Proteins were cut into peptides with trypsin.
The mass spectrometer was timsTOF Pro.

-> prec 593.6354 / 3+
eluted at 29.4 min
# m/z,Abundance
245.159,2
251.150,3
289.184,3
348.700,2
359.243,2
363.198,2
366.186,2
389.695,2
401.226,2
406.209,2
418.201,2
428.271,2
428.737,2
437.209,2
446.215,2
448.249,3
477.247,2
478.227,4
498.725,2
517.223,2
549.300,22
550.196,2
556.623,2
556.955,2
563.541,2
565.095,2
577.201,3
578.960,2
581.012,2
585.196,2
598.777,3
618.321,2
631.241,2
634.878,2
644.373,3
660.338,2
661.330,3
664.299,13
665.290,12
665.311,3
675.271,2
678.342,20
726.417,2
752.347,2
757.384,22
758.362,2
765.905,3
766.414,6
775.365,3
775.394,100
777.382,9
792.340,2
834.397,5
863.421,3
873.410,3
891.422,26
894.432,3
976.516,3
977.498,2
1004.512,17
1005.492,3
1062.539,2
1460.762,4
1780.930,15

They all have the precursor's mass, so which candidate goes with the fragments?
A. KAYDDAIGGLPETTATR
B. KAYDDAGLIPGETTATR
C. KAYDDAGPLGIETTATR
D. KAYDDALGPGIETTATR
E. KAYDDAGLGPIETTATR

A, peptide KAYDDAIGGLPETTATR. Number of matched b and y ions: 12 for A, 7 for B, 6 for C, 8 for D and 9 for E.

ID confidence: very strong
Fragment matches: [(448.249, "y4"), (549.300, "y5"), (678.342, "y6"), (775.394, "y7"), (363.198, "b3"), (478.227, "b4"), (664.299, "b6"), (777.382, "b7"), (834.397, "b8"), (891.422, "b9"), (446.215, "b9^2+"), (1004.512, "b10"), (660.338, "y6-18"), (757.384, "y7-18"), (758.362, "y7-17"), (873.410, "b9-18"), (437.209, "b9-18^2+"), (863.421, "a9"), (976.516, "a10")]